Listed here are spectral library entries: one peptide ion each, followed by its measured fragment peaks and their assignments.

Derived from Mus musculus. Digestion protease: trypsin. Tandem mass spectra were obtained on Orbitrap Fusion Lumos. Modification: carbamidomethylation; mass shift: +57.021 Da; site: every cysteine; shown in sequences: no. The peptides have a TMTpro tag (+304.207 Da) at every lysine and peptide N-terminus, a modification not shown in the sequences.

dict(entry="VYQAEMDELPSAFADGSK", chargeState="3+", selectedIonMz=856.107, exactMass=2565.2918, ms2={102.06: (29, "imm(E)"), 104.05: (26, "imm(M)"), 110.07: 100, 120.08: (56, "imm(F)"), 136.08: (49, "imm(Y)"), 144.23: 16, 167.08: (35, "internal PS-H2O"), 175.12: 26, 176.92: 17, 185.09: (17, "internal PS"), 201.09: (19, "internal AE"), 230.17: 51, 238.12: (32, "internal PSA-H2O"), 240.70: 17, 245.08: (28, "internal DE"), 256.13: (25, "internal PSA"), 282.64: 17, 285.50: 18, 323.23: 35, 376.29: (24, "a(1)"), 388.29: 26, 404.28: (46, "b(1)"), 446.17: 17, 451.32: (81, "y(1)"), 508.28: 21, 538.36: (36, "y(2)"), 567.35: (55, "b(2)"), 595.38: (60, "y(3)"), 694.40: 20, 695.41: (77, "b(3)"), 710.40: (50, "y(4)"), 766.45: (60, "b(4)"), 781.44: (38, "y(5)"), 895.49: (82, "b(5)"), 1141.56: (31, "b(7)"), 1183.64: (26, "y(9)"), 1243.69: 18, 1270.62: 28, 1271.61: 22, 1436.67: 22, 2369.29: 20})
Confidence in the match: high, 99%

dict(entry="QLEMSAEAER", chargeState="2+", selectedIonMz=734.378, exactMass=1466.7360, ms2={170.61: 11, 175.12: (47, "y(1)"), 230.17: 19, 278.15: 10, 284.57: 11, 304.16: (10, "y(2)"), 305.22: (13, "tag ion"), 306.60: 10, 375.20: (28, "y(3)"), 399.31: 10, 433.28: (14, "b(1)"), 504.24: (11, "y(4)"), 546.37: (11, "b(2)"), 675.41: (21, "b(3)"), 793.36: (20, "y(7)"), 1035.49: (18, "y(9)"), 1220.55: 14, 1294.61: 20, 1295.62: 21, 1306.62: 26, 1311.63: 55, 1312.63: 100})
Confidence in the match: high, 99%

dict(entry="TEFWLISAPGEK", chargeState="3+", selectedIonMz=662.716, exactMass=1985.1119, ms2={110.07: 26, 136.08: 42, 155.08: (18, "internal PG"), 159.09: (54, "imm(W)"), 243.45: 14, 367.72: (14, "y(4)²⁺"), 376.26: 14, 451.19: 15, 451.32: (30, "y(1)"), 465.85: 13, 491.32: 13, 531.39: 27, 535.31: (22, "b(2)"), 546.35: 20, 562.36: (20, "y(2)-H2O"), 604.39: 18, 617.40: 19, 637.39: (31, "y(3)"), 644.47: 59, 654.37: (15, "a(3)"), 675.44: 31, 682.38: (100, "b(3)"), 682.51: 17, 734.44: (50, "y(4)"), 746.48: 38, 840.47: 17, 852.48: 17, 868.46: (73, "b(4)"), 981.55: (15, "b(5)")})
Confidence in the match: high, 99%

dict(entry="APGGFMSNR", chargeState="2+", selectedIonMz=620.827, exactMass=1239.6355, ms2={101.07: 5, 104.05: (7, "imm(M)"), 110.07: 26, 112.09: (7, "imm(R-NH3)"), 115.09: 5, 120.08: (13, "imm(F)"), 136.08: 6, 158.09: (11, "y(1)-NH3"), 169.13: 4, 173.15: 3, 175.12: (33, "y(1)"), 212.10: (13, "internal PGG"), 230.17: 23, 255.11: 4, 272.14: (5, "y(2)-NH3"), 289.16: (4, "y(2)"), 304.23: 3, 305.22: (24, "tag ion"), 323.23: 10, 331.18: 14, 342.14: 5, 348.26: (15, "a(1)"), 359.17: (21, "y(3)-NH3"), 376.20: (6, "y(3)"), 376.25: (27, "b(1)"), 388.29: 5, 414.22: 8, 418.30: 3, 418.80: 5, 433.27: 4, 442.27: 4, 451.32: 16, 462.22: 3, 490.21: (15, "y(4)-NH3"), 577.25: (5, "internal PGGFMS"), 587.35: (12, "b(4)"), 691.29: 6, 706.43: (4, "a(5)"), 708.32: 6, 709.31: 5, 711.33: (4, "y(6)"), 734.42: (18, "b(5)"), 769.35: 3, 805.38: 8, 831.36: 7, 848.38: (23, "y(8)-NH3"), 855.49: 4, 865.40: (36, "y(8)"), 919.43: 4, 936.45: 5, 993.46: 4, 1011.51: 8, 1051.50: 4, 1062.50: 6, 1066.55: 6, 1067.50: 18, 1068.51: 26, 1079.52: 27, 1080.49: 6, 1083.58: 7, 1084.54: 62, 1085.53: 100, 1112.53: 3, 1113.52: 4})
Confidence in the match: high, 99%

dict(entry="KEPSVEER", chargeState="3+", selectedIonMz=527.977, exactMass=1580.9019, ms2={102.06: (9, "imm(E)"), 110.07: 14, 112.09: (11, "imm(R-NH3)"), 115.09: 5, 116.07: 10, 158.09: (13, "y(1)-NH3"), 175.12: (63, "y(1)"), 230.17: 26, 269.13: 6, 287.14: (6, "y(2)-NH3"), 304.16: (55, "y(2)"), 305.21: (9, "tag ion"), 369.27: (5, "b(1)²⁺"), 388.29: 8, 413.20: (7, "internal EPSV"), 433.79: (14, "b(2)²⁺"), 451.33: 9, 495.78: 5, 500.29: 6, 511.83: 5, 516.82: (7, "b(4)-H2O²⁺"), 525.83: (18, "b(4)²⁺"), 556.33: 5, 561.36: 8, 581.39: 5, 582.40: 6, 639.36: 5, 639.88: (11, "b(6)²⁺"), 676.88: 5, 699.34: (7, "y(6)-NH3"), 704.89: 9, 705.40: 10, 710.44: 9, 710.89: 16, 711.44: 13, 713.40: 49, 713.90: 73, 716.36: (81, "y(6)"), 827.40: 5, 845.41: (10, "y(7)"), 893.47: 5, 898.47: 10, 899.49: 16, 900.50: 8, 1122.61: 6, 1123.61: 9, 1124.64: 5, 1179.62: 5, 1196.64: 7, 1197.64: 12, 1242.64: 9, 1251.64: 12, 1252.65: 16, 1253.65: 17, 1254.66: 25, 1259.64: 25, 1269.67: 71, 1271.68: 100, 1273.68: 65, 1287.64: 5, 1297.67: 14, 1299.65: 10, 1300.68: 11, 1302.70: 8})
Confidence in the match: high, 99%